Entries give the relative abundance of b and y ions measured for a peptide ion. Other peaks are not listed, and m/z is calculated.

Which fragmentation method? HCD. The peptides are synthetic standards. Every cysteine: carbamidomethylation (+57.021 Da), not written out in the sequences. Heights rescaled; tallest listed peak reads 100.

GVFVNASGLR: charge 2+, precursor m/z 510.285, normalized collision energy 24
157.10	15	b2
175.12	3	y1
288.20	1	y2
304.17	48	b3
309.17	1	y6^2
345.22	9	y3
358.71	3	y7^2
403.23	10	b4
432.24	44	y8^2
481.77	1	y9^2
503.29	23	y5
517.28	1	b5
588.31	2	b6
617.34	100	y6
675.35	1	b7
716.40	42	y7
732.37	1	b8
845.45	1	b9
863.47	32	y8

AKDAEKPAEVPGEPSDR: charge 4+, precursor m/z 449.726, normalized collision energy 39
175.12	52	y1
200.14	12	b2
237.62	44	y4^2
290.15	9	y2
315.17	9	b3
377.18	58	y3
379.18	3	y7^2
386.20	3	b4
406.22	1	b8^2
470.74	5	b9^2
474.23	100	y4
515.25	7	b5
520.27	4	b10^2
541.26	2	b16^3
597.31	1	b12^2
603.27	2	y5
643.34	5	b6
660.29	9	y6
757.35	2	y7
811.43	1	b8
940.47	7	b9
1039.54	5	b10

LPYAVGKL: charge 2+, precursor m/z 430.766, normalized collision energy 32
132.10	41	y1
211.14	24	b2
260.20	25	y2
317.22	58	y3
325.70	2	y6^2
365.22	7	b7^2
374.22	100	y7^2
416.29	45	y4
445.24	11	b4
487.32	75	y5
544.31	3	b5
601.33	2	b6
650.39	72	y6
729.43	16	b7
747.44	34	y7

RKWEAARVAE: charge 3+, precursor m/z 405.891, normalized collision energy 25
143.11	2	b2^2
148.06	58	y1
219.10	15	y2
236.14	26	b3^2
273.16	1	y5^2
285.20	24	b2
300.67	35	b4^2
308.67	5	y6^2
318.17	1	y3
336.18	28	b5^2
371.70	4	b6^2
373.20	1	y7^2
449.75	26	b7^2
466.24	4	y8^2
471.28	13	b3
474.27	17	y4
499.29	19	b8^2
530.28	2	y9^2
534.81	93	b9^2
545.30	67	y5
600.33	11	b4
616.34	100	y6
671.36	2	b5
742.40	1	b6
745.38	21	y7
931.46	3	y8

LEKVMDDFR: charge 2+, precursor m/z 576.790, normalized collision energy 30
175.12	15	y1
243.13	19	b2
322.19	100	y2
371.23	9	b3
437.21	18	y3
455.73	67	y7^2
470.30	26	b4
520.25	16	y8^2
552.24	17	y4
683.28	90	y5
716.36	2	b6
782.35	95	y6
831.39	16	b7
910.45	47	y7
1039.49	10	y8

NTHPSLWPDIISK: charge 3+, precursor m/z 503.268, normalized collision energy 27
147.11	2	y1
216.10	1	b2
234.14	5	y2
269.12	1	b5^2
325.67	1	b6^2
336.70	59	y6^2
347.23	5	y3
353.16	9	b3
418.71	8	b7^2
429.74	4	y7^2
450.21	1	b4
460.31	8	y4
537.24	6	b5
575.34	11	y5
578.32	1	y10^2
581.29	1	b10^2
646.85	1	y11^2
650.33	51	b6
672.39	100	y6
681.35	1	b12^2
697.38	1	y12^2
836.40	15	b7
858.47	3	y7
971.56	1	y8
1048.48	1	b9
1155.64	1	y10

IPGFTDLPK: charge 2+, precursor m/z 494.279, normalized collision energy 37
147.11	14	y1
211.14	8	b2
244.17	100	y2
268.17	1	b3
357.25	24	y3
360.70	1	y6^2
415.23	1	b4
437.74	69	y8^2
472.28	5	y4
573.32	12	y5
631.31	10	b6
720.39	13	y6
744.39	1	b7
777.41	45	y7
874.47	12	y8

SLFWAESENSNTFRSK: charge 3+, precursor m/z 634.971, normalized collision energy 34
147.11	10	y1
201.12	100	b2
234.14	11	y2
348.19	21	b3
390.25	17	y3
420.22	2	y7^2
477.24	10	y8^2
534.27	6	b4
537.31	20	y4
541.76	10	y9^2
585.28	37	y10^2
605.31	3	b5
638.36	23	y5
649.80	36	y11^2
685.32	93	y12^2
752.40	23	y6
778.36	49	y13^2
839.44	37	y7
851.89	17	y14^2
953.48	44	y8
1082.52	16	y9
1169.55	50	y10
1298.60	28	y11
1369.63	35	y12

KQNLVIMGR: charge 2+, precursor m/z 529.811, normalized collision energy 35
175.12	70	y1
232.14	8	y2
257.16	11	b2
363.18	12	y3
476.26	23	y4
575.33	34	y5
688.42	23	y6
802.46	85	y7
930.52	100	y8